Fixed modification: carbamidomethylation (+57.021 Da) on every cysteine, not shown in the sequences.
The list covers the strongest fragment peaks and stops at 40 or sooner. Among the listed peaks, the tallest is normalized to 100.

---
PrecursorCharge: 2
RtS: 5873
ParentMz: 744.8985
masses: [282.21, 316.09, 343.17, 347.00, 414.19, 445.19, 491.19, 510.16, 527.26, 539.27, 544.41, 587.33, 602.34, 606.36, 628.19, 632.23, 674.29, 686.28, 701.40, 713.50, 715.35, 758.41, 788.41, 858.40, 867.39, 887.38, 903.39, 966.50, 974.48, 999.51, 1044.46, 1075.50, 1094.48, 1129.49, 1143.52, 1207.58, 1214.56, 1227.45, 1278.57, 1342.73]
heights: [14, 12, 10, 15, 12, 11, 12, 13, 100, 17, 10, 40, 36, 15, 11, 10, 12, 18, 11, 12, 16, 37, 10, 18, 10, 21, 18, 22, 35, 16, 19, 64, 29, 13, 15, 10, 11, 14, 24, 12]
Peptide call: ALASATSEGVELNVK [90%]
PTMs: none
Elemental formula: C63H109N17O24
Monoisotopic mass: 1487.7831 Da
Share of listed intensity explained: 32%
Bond coverage: 8 of 14
Precursor neutral mass: 1487.782 Da
Order not shown by the fragments: A1-S4, S7-E8, E11-L12, N13-V14
Ions assigned: 343.17 (b4) | 414.19 (b5) | 602.34 (y5) | 701.40 (y6) | 758.41 (y7) | 788.41 (b9) | 887.38 (b10 or y8) | 974.48 (y9) | 1075.50 (y10) | 1129.49 (b12) | 1342.73 (b14)

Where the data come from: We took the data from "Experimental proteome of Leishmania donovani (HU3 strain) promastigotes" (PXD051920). Organism: Leishmania donovani. Sample details: strain: HU3; material: promastigote cells; time: mid-logarithmic growth phase; medium: RPMI with 10% fetal bovine serum and hemin. Peptides were produced with trypsin as the protease. Run on LTQ Orbitrap Velos. The fragment scans are low resolution (about ±0.5 m/z).